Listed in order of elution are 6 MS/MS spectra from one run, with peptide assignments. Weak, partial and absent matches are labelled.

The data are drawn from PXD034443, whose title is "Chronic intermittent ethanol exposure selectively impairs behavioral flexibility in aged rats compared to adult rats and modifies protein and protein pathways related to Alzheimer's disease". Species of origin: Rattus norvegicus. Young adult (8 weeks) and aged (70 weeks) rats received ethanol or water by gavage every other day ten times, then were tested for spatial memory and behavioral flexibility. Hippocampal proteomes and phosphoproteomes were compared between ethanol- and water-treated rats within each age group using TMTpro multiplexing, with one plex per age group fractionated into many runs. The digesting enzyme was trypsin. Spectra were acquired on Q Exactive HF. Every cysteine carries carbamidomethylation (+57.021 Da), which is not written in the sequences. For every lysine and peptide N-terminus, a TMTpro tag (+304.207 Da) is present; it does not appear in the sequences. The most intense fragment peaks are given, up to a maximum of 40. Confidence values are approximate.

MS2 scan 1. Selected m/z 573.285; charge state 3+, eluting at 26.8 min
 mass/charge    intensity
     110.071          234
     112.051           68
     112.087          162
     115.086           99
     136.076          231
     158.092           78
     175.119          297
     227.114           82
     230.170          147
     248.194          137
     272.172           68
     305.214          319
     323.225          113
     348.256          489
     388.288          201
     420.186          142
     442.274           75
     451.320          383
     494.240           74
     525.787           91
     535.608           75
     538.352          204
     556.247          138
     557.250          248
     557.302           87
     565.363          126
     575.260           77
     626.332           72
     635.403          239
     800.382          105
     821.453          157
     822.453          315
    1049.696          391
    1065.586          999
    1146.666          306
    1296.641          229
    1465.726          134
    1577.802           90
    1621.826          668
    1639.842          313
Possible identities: {"HDGTSNS[+79.9663]PSK": "65%", "HDGTS[+79.9663]NSPSK": "15%", "HDGT[+79.9663]SNSPSK": "10%"}
The doubt is over which residue is modified.
Protein: Zinc finger protein 800 (Zfp800, A0A0G2JY61)
Organism: Rattus norvegicus
Peak identities for the leading candidate: imm(H) (110.071), whole tag (305.214), b1+ (442.274), y1+ (451.320), y2+ (538.352), b2+ (557.302), y3+ (635.403)

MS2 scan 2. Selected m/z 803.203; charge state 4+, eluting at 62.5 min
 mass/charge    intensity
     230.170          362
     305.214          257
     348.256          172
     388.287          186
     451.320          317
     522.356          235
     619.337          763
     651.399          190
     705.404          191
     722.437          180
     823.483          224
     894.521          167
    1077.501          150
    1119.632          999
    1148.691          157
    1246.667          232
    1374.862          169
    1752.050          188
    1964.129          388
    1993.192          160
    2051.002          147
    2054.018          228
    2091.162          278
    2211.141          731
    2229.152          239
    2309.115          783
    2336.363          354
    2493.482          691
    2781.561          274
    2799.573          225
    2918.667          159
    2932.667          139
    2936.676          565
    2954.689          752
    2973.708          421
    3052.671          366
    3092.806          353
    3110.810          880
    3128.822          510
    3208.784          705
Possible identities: {"SASS[+79.9663]PKPDTKVPQATAEAK": "65%", "SAS[+79.9663]SPKPDTKVPQATAEAK": "20%", "S[+79.9663]ASSPKPDTKVPQATAEAK": "10%"}
The doubt is over which residue is modified.
Protein: Cell cycle exit and neuronal differentiation protein 1 (Cend1, Q5FVI4)
Organism: Rattus norvegicus
Peak identities for the leading candidate: whole tag (305.214), y1+ (451.320), y2+ (522.356), b4-H3PO4+ (619.337), y3+ (651.399), y4-NH3+ (705.404), y4+ (722.437), y5+ (823.483), y6+ (894.521), y8+ (1119.632), b6-H3PO4+ (1148.691), b6+ (1246.667), y11+ (1752.050), y13+ (1964.129), b11-H3PO4+ (1993.192), b11+ (2091.162), y15+ (2493.482)

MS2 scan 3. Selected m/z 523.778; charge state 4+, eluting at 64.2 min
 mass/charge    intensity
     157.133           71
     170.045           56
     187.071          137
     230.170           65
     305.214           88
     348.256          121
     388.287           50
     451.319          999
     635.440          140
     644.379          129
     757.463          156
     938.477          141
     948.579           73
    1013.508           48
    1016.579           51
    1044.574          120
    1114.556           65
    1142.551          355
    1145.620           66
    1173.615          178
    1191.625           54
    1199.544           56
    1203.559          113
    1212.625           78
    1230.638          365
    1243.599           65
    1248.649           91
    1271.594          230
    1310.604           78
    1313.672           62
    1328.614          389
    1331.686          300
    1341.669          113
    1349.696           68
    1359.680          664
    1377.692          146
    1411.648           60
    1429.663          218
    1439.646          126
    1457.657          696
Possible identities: {"RNS[+79.9663]LTGEEGELAK": "95%"}
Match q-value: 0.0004
Protein: Sphingosine-1-phosphate phosphatase 1 (Sgpp1, Q99P55)
Organism: Rattus norvegicus
Order not shown by the fragments: R1-G6, L11-A12
Peak identities: int. GE (187.071), whole tag (305.214), y1+ (451.319), y3+ (635.440), b3-H3PO4+ (644.379), b4-H3PO4+ (757.463), b5-H2O+ (938.477), b6+ (1013.508), b7-H3PO4+ (1044.574), a7+ (1114.556), b7+ (1142.551), b8-H3PO4+ (1173.615), b9-H3PO4+ (1230.638), a8+ (1243.599), b8+ (1271.594), b9-H2O+ (1310.604), b9+ (1328.614), b10-H3PO4+ (1359.680), a10+ (1429.663), b10-H2O+ (1439.646), b10+ (1457.657)

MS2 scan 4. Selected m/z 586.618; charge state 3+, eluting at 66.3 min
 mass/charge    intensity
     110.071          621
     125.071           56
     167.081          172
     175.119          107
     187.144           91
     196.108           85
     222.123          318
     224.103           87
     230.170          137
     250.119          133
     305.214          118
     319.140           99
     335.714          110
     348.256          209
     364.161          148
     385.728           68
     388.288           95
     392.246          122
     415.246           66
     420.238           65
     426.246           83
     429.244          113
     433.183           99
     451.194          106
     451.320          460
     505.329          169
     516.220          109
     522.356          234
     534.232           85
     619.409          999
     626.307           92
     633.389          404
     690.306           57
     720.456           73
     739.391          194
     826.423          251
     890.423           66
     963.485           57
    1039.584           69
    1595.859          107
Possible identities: {"SIQHSIS[+79.9663]MPAM[+15.9949]R": "55%", "SIQHSIS[+79.9663]M[+15.9949]PAMR": "25%", "SIQHS[+79.9663]ISMPAM[+15.9949]R": "20%"}
The doubt is over which residue is modified.
Protein: Tumor protein D52 (Tpd52, A0ABK0LBP7)
Organism: Rattus norvegicus
Peak identities for the leading candidate: imm(H) (110.071), y1+ (175.119), whole tag (305.214), b4++ (385.728), b1+ (392.246), b5-H2O++ (420.238), y4-CH4SO+ (426.246), b5++ (429.244), b2+ (505.329), b3+ (633.389), y6-H3PO4+ (690.306), y8-H3PO4+ (890.423), b7-H3PO4+ (1039.584)

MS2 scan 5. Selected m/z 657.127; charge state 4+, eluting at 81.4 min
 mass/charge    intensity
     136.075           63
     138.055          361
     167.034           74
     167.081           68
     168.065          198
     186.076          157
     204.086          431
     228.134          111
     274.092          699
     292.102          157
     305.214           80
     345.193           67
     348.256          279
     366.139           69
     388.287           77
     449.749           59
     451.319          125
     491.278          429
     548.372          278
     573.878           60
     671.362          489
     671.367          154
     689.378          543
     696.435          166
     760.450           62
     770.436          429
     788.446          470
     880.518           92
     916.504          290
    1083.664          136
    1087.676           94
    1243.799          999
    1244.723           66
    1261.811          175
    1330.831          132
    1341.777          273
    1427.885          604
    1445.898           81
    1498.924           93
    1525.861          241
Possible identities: {"ADPTVQLAPSPPKS[+79.9663]PK": "98%"}
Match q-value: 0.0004
Protein: Protein piccolo (Pclo, Q9JKS6)
Organism: Rattus norvegicus
Order not shown by the fragments: A1-D2, P3-T4, L7-A8, P9-S10, P12-S14
Peak identities: int. VQ (228.134), whole tag (305.214), a1+ (348.256), y1+ (451.319), b2+ (491.278), y2+ (548.372), y5-H3PO4++ (573.878), b4-H2O+ (671.367), b4+ (689.378), a5+ (760.450), b5-H2O+ (770.436), b5+ (788.446), b6+ (916.504), y6-H3PO4+ (1243.799), y5+ (1244.723), y7-H3PO4+ (1330.831), y6+ (1341.777), y8-H3PO4+ (1427.885), y9-H3PO4+ (1498.924), y8+ (1525.861)

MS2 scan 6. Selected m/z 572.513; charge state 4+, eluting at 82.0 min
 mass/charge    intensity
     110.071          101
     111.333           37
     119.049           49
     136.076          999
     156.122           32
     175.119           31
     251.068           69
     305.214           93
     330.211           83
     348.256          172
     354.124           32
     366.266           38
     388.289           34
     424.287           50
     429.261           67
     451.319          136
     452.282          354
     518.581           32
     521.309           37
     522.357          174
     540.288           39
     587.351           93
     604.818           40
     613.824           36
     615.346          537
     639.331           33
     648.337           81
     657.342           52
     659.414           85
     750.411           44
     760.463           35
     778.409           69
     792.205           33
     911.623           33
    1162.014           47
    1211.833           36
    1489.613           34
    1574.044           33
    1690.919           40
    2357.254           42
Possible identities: {"FYYSSGSS[+79.9663]S[+79.9663]PTHAK": "20%", "FYYSSGS[+79.9663]SS[+79.9663]PTHAK": "15%", "FYYSS[+79.9663]GSSS[+79.9663]PTHAK": "15%", "FYYS[+79.9663]SGSSS[+79.9663]PTHAK": "15%"}
The doubt is over which residue is modified.
Peak identities for the leading candidate: imm(H) (110.071), imm(Y) (136.076), whole tag (305.214), y3++ (330.211), a1+ (424.287), y5++ (429.261), y1+ (451.319), b1+ (452.282), y2+ (522.357), a2+ (587.351), b2+ (615.346), y3+ (659.414), a3+ (750.411), y4+ (760.463), b3+ (778.409)